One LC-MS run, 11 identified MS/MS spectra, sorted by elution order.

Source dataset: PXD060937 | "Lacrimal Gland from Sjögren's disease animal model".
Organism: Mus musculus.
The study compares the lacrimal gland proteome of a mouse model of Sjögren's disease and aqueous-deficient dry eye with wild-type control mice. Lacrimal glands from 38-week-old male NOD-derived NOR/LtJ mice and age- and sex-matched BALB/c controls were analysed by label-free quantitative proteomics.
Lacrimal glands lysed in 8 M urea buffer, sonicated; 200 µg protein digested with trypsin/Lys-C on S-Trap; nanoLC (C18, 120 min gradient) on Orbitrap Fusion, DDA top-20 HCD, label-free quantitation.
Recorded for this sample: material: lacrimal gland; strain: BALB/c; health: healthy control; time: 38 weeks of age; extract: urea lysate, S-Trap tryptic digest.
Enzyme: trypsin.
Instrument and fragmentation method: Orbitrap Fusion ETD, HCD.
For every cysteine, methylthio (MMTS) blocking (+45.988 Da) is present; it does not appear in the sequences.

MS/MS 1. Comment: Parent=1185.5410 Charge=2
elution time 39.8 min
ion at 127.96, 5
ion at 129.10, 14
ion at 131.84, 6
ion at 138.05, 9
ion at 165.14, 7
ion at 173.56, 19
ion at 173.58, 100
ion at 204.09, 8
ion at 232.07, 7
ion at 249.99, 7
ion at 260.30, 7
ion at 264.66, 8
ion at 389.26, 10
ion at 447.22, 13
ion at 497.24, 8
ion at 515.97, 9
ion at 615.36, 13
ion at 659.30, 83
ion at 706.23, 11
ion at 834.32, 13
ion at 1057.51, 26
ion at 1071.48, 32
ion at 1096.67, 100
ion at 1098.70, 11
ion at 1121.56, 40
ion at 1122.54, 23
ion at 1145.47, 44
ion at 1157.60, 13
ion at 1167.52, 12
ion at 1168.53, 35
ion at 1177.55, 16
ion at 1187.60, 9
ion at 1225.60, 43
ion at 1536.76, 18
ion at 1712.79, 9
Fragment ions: y4 at 447.22, y6 +PD at 659.30, y10 at 1057.51, y12 +PA at 1225.60, y15 +PVD at 1536.76, b7 at 706.23, b8 +K at 834.32, b11 +PVD at 1145.47, y1-H2O at 129.10
Match: GGDMSEEKPVDPAPTTVPDGENK
Confidence: 0.90
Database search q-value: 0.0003
Protein: Thioredoxin-related transmembrane protein 2 (Tmx2, Q9D710)

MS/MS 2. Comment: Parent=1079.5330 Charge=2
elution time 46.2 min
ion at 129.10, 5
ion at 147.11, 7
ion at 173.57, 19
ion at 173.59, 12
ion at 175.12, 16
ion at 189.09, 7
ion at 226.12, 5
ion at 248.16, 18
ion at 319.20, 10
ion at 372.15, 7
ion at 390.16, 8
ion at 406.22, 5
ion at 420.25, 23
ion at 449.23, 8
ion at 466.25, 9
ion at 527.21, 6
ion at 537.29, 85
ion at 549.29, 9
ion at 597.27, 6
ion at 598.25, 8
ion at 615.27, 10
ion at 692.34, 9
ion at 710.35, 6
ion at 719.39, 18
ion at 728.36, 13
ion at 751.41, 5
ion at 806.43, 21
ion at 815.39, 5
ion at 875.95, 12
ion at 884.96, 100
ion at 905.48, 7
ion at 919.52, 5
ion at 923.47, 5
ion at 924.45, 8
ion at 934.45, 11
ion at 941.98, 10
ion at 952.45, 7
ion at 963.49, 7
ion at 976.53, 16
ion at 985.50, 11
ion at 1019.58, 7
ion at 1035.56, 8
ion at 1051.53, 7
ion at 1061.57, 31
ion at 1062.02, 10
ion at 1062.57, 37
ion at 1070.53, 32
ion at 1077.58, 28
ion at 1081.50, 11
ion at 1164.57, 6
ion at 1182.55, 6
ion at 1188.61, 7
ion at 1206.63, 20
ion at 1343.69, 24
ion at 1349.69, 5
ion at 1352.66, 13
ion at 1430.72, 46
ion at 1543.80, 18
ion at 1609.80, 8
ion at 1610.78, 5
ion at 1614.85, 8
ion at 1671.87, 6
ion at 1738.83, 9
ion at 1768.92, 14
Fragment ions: y1 +K at 147.11, y2 +T at 248.16, y3 +A at 319.20, y4 +T at 420.25, y5 +E at 549.29, y7 +GL at 719.39, y8 +S at 806.43, y9 +L at 919.52, y10 +G at 976.53, y11 +T at 1077.58, y12 +E at 1206.63, y13 +H at 1343.69, y14 +S at 1430.72, y15 +L at 1543.80, y16 +A at 1614.85, y17 +G at 1671.87, y18 +P at 1768.92, y18++ at 884.96, y19++ +N at 941.98, y20++ +S at 985.50, b2 +TS at 189.09, b4 +SN at 390.16, b7 +PGA at 615.27, b8 +L at 728.36, b9 +S at 815.39, b10 +H at 952.45, b11 +E at 1081.50, b12 +T at 1182.55, b14 +GL at 1352.66, b17 +SGL at 1609.80, b18 +E at 1738.83, y1-H2O at 129.10, y12-H2O at 1188.61, y18-H2O++ at 875.95, b4-H2O at 372.15, b6-NH3 at 527.21, b7-H2O at 597.27, b7-NH3 at 598.25, b8-H2O at 710.35, b10-H2O at 934.45, a10 at 924.45, prec-H2O++ at 1070.53, int PGA at 226.12
Match: TSSNPGALSHETGLSGLETATK
Confidence: 0.99
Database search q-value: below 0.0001
Protein: Oxidation resistance protein 1 (Oxr1, Q4KMM3)

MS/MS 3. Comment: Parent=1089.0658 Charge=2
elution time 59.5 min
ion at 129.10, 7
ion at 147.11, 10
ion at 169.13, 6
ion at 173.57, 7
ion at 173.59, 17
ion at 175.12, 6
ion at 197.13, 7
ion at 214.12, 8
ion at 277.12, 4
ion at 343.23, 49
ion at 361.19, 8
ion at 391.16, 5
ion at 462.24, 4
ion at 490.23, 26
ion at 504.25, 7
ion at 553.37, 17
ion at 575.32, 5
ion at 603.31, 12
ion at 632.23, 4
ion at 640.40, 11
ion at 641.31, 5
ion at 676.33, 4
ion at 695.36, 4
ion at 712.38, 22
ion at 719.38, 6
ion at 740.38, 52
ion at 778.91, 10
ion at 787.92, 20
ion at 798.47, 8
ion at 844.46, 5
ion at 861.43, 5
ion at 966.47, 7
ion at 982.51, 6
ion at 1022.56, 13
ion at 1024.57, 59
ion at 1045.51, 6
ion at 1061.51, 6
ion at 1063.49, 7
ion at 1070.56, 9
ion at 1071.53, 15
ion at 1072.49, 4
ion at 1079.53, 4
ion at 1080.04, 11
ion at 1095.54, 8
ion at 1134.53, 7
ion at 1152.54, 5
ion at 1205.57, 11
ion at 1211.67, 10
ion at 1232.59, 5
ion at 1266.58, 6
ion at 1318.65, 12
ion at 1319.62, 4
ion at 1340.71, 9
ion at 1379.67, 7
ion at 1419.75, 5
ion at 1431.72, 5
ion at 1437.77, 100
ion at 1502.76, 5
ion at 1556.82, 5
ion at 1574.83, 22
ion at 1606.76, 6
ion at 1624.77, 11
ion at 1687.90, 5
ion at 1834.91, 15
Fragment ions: y1 +K at 147.11, y3 +PV at 343.23, y5 +PL at 553.37, y6 +S at 640.40, y8 +SA at 798.47, y12 at 1211.67, y13 +E at 1340.71, y14 +P at 1437.77, y14++ at 719.38, y15 +H at 1574.83, y15++ at 787.92, y16 +I at 1687.90, y16++ at 844.46, y18++ +FE at 982.51, b2 +VN at 214.12, b3 +F at 361.19, b4 +E at 490.23, b5 +I at 603.31, b6 +H at 740.38, b8 +PE at 966.47, b10 +GE at 1152.54, b11 +N at 1266.58, b12 +I at 1379.67, b15 +SAS at 1624.77, b17 +PL at 1834.91, y1-H2O at 129.10, y14-H2O at 1419.75, y15-H2O at 1556.82, y15-H2O++ at 778.91, b10-H2O at 1134.53, b15-H2O at 1606.76, a4 at 462.24, a5 at 575.32, a6 at 712.38, int PV-CO at 169.13, int PV at 197.13, int FE at 277.12, int NFE at 391.16, int NFEI at 504.25
Match: VNFEIHPEGENISASPLPVK
Confidence: 0.99
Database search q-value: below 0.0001
Protein: Neuroblastoma amplified sequence (Nbas, E9Q411)

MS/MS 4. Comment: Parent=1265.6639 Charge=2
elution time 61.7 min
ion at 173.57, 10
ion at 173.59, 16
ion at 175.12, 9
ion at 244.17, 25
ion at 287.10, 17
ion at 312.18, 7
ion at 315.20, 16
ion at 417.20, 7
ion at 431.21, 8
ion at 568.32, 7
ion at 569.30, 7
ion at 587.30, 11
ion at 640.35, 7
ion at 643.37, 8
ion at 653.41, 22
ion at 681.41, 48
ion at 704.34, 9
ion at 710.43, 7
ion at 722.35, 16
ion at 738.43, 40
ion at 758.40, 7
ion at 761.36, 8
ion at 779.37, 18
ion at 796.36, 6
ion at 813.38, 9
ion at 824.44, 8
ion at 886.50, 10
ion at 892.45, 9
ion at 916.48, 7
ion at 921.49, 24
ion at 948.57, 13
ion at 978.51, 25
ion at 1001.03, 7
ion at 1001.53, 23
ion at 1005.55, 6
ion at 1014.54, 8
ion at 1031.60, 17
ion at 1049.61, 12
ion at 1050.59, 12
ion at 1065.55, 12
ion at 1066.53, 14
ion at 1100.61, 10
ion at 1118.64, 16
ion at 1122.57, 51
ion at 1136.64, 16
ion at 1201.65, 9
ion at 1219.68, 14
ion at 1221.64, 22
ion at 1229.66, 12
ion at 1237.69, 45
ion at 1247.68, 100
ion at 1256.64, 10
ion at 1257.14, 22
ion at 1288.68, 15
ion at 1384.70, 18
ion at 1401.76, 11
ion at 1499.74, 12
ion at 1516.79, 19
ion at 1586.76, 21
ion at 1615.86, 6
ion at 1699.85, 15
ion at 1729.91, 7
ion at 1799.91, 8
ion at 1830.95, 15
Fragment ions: y2 +PK at 244.17, y3 +A at 315.20, y6 +QSI at 643.37, y7 +D at 758.40, y8 +K at 886.50, y9 +D at 1001.53, y10 +V at 1100.61, y11 +T at 1201.65, y12 +S at 1288.68, y13 +L at 1401.76, y14 +D at 1516.79, y15 +V at 1615.86, y16 +N at 1729.91, y17 +T at 1830.95, y19++ +GI at 1001.03, b4 at 431.21, b6 +VG at 587.30, b10 at 1014.54, b6-H2O at 569.30, prec-NH3++ at 1257.14, int STEV at 417.20
Match: ISTEVGITNVDLSTVDKDQSIAPK
Confidence: 0.99
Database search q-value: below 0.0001
Protein: Dolichyl-diphosphooligosaccharide--protein glycosyltransferase subunit 2 (Rpn2, Q9DBG6)

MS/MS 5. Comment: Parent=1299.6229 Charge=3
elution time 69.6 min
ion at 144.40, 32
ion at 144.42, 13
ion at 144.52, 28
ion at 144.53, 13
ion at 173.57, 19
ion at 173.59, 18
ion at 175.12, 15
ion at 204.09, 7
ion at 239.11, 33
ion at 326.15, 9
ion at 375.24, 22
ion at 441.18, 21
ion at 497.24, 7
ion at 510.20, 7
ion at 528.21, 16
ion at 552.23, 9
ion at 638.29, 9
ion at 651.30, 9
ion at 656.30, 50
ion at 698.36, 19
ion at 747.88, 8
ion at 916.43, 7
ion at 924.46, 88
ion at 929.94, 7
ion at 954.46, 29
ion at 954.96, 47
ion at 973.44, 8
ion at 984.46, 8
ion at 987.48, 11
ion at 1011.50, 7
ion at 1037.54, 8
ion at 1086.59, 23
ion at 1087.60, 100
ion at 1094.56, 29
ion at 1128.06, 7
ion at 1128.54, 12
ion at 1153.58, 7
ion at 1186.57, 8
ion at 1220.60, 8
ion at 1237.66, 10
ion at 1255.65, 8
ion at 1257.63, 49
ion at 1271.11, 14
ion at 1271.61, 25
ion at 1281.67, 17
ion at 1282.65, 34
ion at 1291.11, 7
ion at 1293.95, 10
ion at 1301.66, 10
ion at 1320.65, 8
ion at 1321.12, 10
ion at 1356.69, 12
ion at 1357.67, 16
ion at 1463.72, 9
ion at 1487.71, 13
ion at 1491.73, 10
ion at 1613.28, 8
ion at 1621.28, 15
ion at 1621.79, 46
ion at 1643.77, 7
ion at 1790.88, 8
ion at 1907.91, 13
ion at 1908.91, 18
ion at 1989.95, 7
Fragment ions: y1 +R at 175.12, y3 +SL at 375.24, y6 +HAD at 698.36, y8 +PE at 924.46, y9 +I at 1037.54, y10 +G at 1094.56, y11 +Y at 1257.63, y12 +V at 1356.69, y17 at 1907.91, y17++ at 954.46, y20++ +FSL at 1128.06, y30++ at 1621.28, b2 +TH at 239.11, b3 +S at 326.15, b4 +D at 441.18, b5 +S at 528.21, b6 +K at 656.30, b8 +PY at 916.43, b9 +G at 973.44, b19 at 1989.95, b5-H2O at 510.20, b6-H2O at 638.29, b18-H2O++ at 929.94, prec-NH3+++ at 1293.95, int PGMEH at 552.23, int PGMEHV at 651.30, y17++ M+1 at 954.96, y30++ M+1 at 1621.79, y17 M+1 at 1908.91
Match: THSDSKPYGPTSVGLDFSLPGMEHVYGIPEHADSLR
Confidence: 0.90
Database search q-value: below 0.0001
Protein: Neutral alpha-glucosidase AB (Ganab, Q8BHN3)

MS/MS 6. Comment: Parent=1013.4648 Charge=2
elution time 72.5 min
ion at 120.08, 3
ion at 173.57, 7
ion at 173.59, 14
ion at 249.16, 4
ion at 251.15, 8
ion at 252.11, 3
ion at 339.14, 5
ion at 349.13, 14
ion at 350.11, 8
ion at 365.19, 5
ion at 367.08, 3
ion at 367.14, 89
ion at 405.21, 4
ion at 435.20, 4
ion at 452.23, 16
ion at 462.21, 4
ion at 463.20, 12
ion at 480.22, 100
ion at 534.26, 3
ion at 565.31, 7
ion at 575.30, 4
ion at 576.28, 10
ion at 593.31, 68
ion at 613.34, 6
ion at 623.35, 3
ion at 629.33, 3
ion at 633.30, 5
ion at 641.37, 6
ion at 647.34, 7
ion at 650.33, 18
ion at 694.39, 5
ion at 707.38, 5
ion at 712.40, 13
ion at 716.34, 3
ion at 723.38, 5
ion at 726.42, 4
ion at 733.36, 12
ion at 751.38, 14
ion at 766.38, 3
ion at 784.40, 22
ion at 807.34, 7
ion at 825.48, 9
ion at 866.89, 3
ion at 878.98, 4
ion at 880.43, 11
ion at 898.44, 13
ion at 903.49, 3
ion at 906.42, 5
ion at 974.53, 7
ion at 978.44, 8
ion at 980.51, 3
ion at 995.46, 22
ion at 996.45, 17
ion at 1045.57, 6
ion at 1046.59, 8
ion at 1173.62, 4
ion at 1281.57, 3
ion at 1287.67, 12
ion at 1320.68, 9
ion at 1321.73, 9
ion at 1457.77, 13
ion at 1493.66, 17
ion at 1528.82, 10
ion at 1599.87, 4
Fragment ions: y7 at 807.34, y8 +V at 906.42, y11 +CLL at 1281.57, y13 +PD at 1493.66, b3 +YLQ at 405.21, a2 at 249.16
Match: YLQQPDCLLVGTNMDNR
Confidence: 0.90
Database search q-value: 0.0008
Protein: Glycerol-3-phosphate phosphatase (Pgp, Q8CHP8)

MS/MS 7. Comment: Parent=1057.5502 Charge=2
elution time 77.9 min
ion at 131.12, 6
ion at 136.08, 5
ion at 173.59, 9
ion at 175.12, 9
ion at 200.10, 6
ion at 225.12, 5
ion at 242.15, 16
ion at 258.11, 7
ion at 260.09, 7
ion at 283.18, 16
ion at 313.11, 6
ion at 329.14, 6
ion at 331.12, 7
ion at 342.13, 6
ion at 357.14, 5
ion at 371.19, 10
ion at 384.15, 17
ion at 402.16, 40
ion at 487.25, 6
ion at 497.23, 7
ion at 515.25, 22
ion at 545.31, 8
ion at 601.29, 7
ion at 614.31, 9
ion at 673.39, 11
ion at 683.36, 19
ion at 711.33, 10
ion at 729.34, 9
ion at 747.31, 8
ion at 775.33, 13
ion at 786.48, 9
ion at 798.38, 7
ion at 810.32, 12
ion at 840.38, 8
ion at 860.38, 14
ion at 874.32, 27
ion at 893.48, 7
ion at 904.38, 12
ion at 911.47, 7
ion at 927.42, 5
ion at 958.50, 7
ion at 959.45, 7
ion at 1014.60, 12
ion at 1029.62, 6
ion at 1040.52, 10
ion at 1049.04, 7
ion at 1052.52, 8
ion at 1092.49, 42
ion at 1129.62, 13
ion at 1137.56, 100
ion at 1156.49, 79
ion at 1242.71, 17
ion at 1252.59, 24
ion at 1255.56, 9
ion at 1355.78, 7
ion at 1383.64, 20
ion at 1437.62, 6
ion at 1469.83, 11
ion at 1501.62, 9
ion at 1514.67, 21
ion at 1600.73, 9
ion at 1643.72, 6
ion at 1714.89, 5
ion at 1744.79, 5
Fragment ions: y1 +R at 175.12, y4 +QEI at 545.31, y5 +K at 673.39, y6 +L at 786.48, y8 +EV at 1014.60, y9 +D at 1129.62, y10 +L at 1242.71, y11 +L at 1355.78, y12 +N at 1469.83, y14 +NM at 1714.89, y15++ +A at 893.48, b2 +AQ at 200.10, b3 +E at 329.14, prec-NH3++ at 1049.04
Match: AQEANMNLLDEVLKQEIR
Confidence: 0.90
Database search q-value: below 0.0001
Protein: Alpha-aminoadipic semialdehyde synthase, mitochondrial (Aass, Q99K67)

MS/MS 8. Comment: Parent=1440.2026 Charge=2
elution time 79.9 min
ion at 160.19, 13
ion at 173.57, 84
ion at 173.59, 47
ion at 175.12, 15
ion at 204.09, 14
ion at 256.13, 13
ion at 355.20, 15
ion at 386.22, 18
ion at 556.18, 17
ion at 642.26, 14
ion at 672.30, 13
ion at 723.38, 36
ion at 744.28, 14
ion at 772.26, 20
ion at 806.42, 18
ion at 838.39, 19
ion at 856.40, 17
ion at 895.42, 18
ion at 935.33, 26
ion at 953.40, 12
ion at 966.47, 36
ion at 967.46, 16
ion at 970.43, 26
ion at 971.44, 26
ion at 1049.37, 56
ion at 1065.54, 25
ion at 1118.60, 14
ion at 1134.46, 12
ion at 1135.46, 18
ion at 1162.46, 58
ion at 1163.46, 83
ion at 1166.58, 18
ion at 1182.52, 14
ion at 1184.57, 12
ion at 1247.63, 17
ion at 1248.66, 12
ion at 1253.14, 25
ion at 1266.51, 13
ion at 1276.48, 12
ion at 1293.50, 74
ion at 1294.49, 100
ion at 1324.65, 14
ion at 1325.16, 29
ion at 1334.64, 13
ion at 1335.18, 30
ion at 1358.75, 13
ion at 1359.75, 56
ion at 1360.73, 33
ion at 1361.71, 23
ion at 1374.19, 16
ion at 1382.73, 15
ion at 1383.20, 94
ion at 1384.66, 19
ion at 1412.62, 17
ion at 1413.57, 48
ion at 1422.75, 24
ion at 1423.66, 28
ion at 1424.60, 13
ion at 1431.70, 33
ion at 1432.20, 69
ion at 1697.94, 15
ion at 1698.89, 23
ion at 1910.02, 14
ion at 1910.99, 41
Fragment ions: y1 +R at 175.12, y3 +PN at 386.22, y7 at 806.42, y10 +NVV at 1118.60, y11 +E at 1247.63, y12 +I at 1360.73, y17 at 1910.02, b5 at 642.26, b7 +TL at 856.40, b8 +N at 970.43, b10 +PD at 1182.52, y23-H2O++ at 1325.16, y24-NH3++ at 1374.19, b7-H2O at 838.39, b8-NH3 at 953.40, prec-NH3++ at 1431.70, b8 M+1 at 971.44, prec-NH3++ M+1 at 1432.20
Match: DPYHETLNPDSHLIENVVTTFAPNR
Confidence: 0.90
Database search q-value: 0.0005
Protein: Laminin subunit beta-1 (Lamb1, P02469)

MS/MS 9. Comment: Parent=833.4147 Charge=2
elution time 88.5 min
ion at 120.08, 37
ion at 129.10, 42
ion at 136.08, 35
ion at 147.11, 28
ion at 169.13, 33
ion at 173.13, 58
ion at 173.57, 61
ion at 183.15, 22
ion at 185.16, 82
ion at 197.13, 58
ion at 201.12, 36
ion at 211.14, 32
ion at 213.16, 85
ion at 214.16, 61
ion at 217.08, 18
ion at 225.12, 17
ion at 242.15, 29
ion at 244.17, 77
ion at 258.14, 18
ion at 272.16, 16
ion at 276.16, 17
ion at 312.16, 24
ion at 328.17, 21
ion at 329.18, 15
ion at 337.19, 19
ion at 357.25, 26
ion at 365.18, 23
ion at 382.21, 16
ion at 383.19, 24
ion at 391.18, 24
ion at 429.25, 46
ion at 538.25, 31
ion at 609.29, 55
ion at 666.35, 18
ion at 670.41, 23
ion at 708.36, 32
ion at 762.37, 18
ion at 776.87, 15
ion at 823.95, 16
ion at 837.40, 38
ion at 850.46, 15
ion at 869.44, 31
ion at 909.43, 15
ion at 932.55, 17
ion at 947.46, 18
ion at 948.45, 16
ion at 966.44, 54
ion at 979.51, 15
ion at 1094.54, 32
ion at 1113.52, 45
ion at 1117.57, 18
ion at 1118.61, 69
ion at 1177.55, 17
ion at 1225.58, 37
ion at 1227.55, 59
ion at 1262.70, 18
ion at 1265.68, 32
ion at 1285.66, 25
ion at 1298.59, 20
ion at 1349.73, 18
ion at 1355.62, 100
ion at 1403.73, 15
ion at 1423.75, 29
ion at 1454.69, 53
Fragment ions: y1 +K at 147.11, y2 +E at 276.16, y5 +NYL at 666.35, y7 +AL at 850.46, y8 +E at 979.51, y9 +D at 1094.54, y10 +M at 1225.58, y13++ +PVM at 776.87, b2 +LP at 211.14, y1-H2O at 129.10, y2-H2O at 258.14, a2 at 183.15, imm. Y at 136.08
Match: LPVMMDEALNYLEK
Confidence: 0.90
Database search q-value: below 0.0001
Protein: Dolichyl-phosphate beta-glucosyltransferase (Alg5, Q9DB25)
Looks chimeric with: VLVGANFEEVAFDEK [z=2] - b2 at 213.16, y3 at 391.18, y4 at 538.25, y5 at 609.29, y6 at 708.36, y7 at 837.40, y8 at 966.44, y9 at 1113.52, y10 at 1227.55, y11 at 1298.59, y12 at 1355.62, y13 at 1454.69

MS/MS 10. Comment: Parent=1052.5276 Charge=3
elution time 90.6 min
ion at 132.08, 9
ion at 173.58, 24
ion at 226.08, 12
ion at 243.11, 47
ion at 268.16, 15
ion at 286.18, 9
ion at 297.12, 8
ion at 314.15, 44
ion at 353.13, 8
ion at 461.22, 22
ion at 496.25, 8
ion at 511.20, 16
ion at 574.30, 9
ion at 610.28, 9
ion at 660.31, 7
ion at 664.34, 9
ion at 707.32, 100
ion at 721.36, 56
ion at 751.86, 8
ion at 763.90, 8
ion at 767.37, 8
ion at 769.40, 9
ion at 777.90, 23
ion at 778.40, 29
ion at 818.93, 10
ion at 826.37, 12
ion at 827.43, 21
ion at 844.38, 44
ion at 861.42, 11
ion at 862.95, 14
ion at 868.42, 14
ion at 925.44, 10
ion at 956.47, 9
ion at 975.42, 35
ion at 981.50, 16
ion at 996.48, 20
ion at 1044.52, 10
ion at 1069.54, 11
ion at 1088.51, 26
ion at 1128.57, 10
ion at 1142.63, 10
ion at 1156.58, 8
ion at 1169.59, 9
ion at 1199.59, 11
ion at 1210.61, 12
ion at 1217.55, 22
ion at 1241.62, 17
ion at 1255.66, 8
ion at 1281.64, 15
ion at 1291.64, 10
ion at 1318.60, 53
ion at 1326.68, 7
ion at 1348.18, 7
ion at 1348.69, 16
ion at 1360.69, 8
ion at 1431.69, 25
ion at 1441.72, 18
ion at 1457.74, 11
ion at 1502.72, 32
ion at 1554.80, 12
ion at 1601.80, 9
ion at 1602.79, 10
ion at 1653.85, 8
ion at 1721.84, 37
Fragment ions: y3 +GCK at 353.13, y5 +SA at 511.20, y6 +V at 610.28, y7 +P at 707.32, y8 +H at 844.38, y9 +M at 975.42, y10 +L at 1088.51, y11 +E at 1217.55, y12 +T at 1318.60, y13 +I at 1431.69, y14 +A at 1502.72, y14++ at 751.86, y15 +V at 1601.80, y25++ at 1291.64, y26++ +L at 1348.18, b2 +NQ at 243.11, b3 +A at 314.15, b4 +F at 461.22, b5 +L at 574.30, b9 at 956.47, b10 +I at 1069.54, b11 +S at 1156.58, b12 +V at 1255.66, b13 +A at 1326.68, b14 +D at 1441.72, b14++ at 721.36, b15 +L at 1554.80, b15++ at 777.90, b16 +V at 1653.85, b16++ at 827.43, b17++ +A at 862.95, y8-H2O at 826.37, b2-NH3 at 226.08, b3-NH3 at 297.12, b15-NH3++ at 769.40, b16-NH3++ at 818.93, int AIT-H2O at 268.16, int AIT at 286.18, b15++ M+1 at 778.40, y26++ M+1 at 1348.69, y15 M+1 at 1602.79
Match: NQAFLTGSHISVADLVAITELMHPVSAGCK
Confidence: 0.99
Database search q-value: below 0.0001
Protein: Glutathione S-transferase theta-3 (Gstt3, Q99L20)

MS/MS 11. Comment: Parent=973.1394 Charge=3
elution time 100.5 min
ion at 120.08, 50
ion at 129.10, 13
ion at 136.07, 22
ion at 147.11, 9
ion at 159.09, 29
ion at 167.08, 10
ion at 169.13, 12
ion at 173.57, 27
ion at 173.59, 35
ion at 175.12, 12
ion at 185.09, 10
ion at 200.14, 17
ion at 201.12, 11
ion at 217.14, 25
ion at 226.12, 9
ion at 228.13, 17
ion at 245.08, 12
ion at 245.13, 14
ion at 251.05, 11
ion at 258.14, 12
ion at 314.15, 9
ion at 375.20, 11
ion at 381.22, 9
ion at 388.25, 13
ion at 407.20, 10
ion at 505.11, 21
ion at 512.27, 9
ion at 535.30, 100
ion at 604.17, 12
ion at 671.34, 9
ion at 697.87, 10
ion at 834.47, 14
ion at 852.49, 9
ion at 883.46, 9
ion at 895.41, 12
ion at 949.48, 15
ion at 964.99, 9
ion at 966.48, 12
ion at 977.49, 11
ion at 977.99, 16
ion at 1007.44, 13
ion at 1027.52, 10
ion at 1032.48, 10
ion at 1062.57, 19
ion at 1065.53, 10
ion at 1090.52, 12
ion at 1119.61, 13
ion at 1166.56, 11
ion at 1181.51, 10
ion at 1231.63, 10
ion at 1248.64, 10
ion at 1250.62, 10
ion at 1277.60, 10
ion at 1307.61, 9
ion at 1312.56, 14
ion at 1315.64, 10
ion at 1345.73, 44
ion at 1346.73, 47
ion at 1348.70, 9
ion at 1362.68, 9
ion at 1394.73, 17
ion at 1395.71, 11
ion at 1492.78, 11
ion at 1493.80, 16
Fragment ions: y1 +K at 147.11, y3 +PH at 381.22, y5 +PG at 535.30, y7 +WI at 834.47, y8 +D at 949.48, y9 +L at 1062.57, y12 +PSV at 1345.73, y13 +F at 1492.78, b2 +IM at 245.13, b11 at 1312.56, y1-H2O at 129.10, y11-NH3 at 1231.63, b3-H2O at 314.15, a2 at 217.14, int NIF at 375.20, imm. F at 120.08, imm. Y at 136.07, imm. W at 159.09, y12 M+1 at 1346.73, y13 M+1 at 1493.80
Match: IMSSPWGEM[Oxidation]YNIFPSVLDWIPGPHK
Confidence: 0.90
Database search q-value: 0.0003
Protein: Cytochrome P450 2F2 (Cyp2f2, P33267)